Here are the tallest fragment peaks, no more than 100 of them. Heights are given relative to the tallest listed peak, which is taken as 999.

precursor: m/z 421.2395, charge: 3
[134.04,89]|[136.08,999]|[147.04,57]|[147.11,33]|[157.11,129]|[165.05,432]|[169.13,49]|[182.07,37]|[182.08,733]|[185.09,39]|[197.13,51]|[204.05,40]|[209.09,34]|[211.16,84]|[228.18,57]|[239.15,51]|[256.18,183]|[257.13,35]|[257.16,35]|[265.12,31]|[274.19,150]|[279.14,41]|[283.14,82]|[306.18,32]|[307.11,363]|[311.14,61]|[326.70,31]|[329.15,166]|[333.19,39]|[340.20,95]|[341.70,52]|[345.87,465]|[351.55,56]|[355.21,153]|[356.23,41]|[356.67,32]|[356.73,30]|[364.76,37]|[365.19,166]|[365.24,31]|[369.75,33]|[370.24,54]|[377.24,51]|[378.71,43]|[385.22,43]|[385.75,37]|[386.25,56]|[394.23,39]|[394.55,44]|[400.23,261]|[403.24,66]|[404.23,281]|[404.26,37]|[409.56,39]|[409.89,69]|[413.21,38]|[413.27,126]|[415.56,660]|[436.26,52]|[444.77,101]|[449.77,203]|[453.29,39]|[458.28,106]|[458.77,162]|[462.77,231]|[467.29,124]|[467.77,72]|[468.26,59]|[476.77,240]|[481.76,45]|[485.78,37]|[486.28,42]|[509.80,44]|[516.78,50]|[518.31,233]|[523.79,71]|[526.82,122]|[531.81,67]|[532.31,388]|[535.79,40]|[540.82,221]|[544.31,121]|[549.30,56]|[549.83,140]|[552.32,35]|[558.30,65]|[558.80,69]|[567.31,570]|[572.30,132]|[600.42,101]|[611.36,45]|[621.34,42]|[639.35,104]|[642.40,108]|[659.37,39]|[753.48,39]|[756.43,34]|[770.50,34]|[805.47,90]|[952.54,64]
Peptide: KTRKQKYFY 99%
Mods: none
Theoretical neutral mass: 1260.6979 Da
Protein match: Dual specificity protein kinase CLK2 (CLK2, P49760)
Residues: 407-415
Species: Homo sapiens
Precursor neutral mass: 1260.697 Da
Order not fixed by the main ion series: K4-Q5
Annotated peaks:
immonium Y	136.08
y1	182.08
y2-H2O	311.14
y2	329.15
b6-NH3 2+	377.24
b6 2+	385.75
b3	386.25
precursor-NH3 3+	415.56
b7-H2O 2+	458.28
b7-NH3 2+	458.77
b7 2+	467.29
y7 2+	516.78
b8-H2O 2+	531.81
b8-NH3 2+	532.31
b8 2+	540.82
y8-H2O 2+	558.30
y8-NH3 2+	558.80
y8 2+	567.31
b5	642.40
b6-NH3	753.48
b6	770.50

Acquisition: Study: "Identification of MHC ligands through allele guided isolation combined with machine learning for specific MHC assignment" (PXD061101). Material from Homo sapiens was analysed. Experimental condition: strain: LP-1; material: cell line MHC class I immunopeptides; extract: sequential acetonitrile elution (mix). No digest: the peptides were measured without adding a protease. Instrument: Q Exactive; fragmentation: HCD.